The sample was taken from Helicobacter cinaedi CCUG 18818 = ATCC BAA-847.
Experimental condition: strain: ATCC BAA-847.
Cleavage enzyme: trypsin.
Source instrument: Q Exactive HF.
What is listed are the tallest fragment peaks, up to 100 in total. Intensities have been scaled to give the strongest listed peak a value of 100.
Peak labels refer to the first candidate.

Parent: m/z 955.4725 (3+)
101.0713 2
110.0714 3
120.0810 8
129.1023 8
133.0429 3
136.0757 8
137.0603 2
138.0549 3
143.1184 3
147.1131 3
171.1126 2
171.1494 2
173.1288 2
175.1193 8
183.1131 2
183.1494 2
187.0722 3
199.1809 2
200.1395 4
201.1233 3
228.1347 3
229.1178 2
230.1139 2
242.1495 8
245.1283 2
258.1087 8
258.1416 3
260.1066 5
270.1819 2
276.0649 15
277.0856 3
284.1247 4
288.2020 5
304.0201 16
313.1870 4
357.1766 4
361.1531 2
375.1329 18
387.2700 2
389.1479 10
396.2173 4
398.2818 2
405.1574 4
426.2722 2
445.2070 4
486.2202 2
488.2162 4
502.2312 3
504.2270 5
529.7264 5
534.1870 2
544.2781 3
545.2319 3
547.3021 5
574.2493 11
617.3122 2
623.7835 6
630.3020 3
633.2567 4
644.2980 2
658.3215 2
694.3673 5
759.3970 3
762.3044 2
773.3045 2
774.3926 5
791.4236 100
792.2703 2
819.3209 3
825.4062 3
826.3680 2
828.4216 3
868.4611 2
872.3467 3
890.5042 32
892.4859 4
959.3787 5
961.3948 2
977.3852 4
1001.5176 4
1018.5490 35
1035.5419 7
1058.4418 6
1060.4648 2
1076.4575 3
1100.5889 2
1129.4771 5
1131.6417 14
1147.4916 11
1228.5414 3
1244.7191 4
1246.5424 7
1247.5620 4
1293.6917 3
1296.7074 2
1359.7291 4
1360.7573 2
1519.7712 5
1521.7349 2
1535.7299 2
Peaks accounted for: y1 +R = 175.12; y2 +L = 288.20; y3 +V = 387.27; y4 +C[Carbamidomethyl] = 547.30; y5 +F = 694.37; y6 +P = 791.42; y6(2+) = 396.22; y7 +V = 890.50; y8 +Q = 1018.55; y9 +L = 1131.64; y10 +L = 1244.72; y11 +D = 1359.73; y12 +C[Carbamidomethyl] = 1519.77; b2 +AD = 187.07; b3 +A = 258.11; b4 +V = 357.18; b5 +E = 486.22; b6 +M[Oxidation] = 633.26; b7 +E = 762.30; b8 +G = 819.32; b10 +AS = 977.39; b11 +V = 1076.46; b12 +A = 1147.49; b13 +V = 1246.54; y6-NH3 = 774.39; y8-NH3 = 1001.52; b9-H2O = 872.35; b10-H2O = 959.38; b11-H2O = 1058.44; b12-H2O = 1129.48; b13-H2O = 1228.54; a3 = 230.11; internal AV-CO = 143.12; internal AV = 171.11; internal QV-CO = 200.14; internal VE-CO = 201.12; internal QV = 228.13; internal VE = 229.12; internal LQ = 242.15; internal PF = 245.13; internal VC[Carbamidomethyl] = 260.11; internal VAV = 270.18; internal C[Carbamidomethyl]D = 276.06; internal EM[Oxidation] = 277.09; internal VC[Carbamidomethyl]D = 375.13; internal C[Carbamidomethyl]DL = 389.15; internal PFC[Carbamidomethyl] = 405.16; internal VC[Carbamidomethyl]DL = 488.22; internal C[Carbamidomethyl]DLL = 502.23; internal VPFC[Carbamidomethyl] = 504.23; internal PFC[Carbamidomethyl]VL = 617.31; Q immonium = 101.07; F immonium = 120.08; C(cam) immonium = 133.04
Peptide call: ADAVEM[Oxidation]EGASVAVVC[Carbamidomethyl]DLLQVPFC[Carbamidomethyl]VLR (prob. 0.99)
Modified residues: oxidation on M6, carbamidomethylation on C15 and carbamidomethylation on C23 | Theoretical neutral mass: 2863.3918 Da | Precursor mass error: +1.3 ppm | Neutral mass: 2863.396 Da | Order not fixed by the main ion series: A1-D2, A9-S10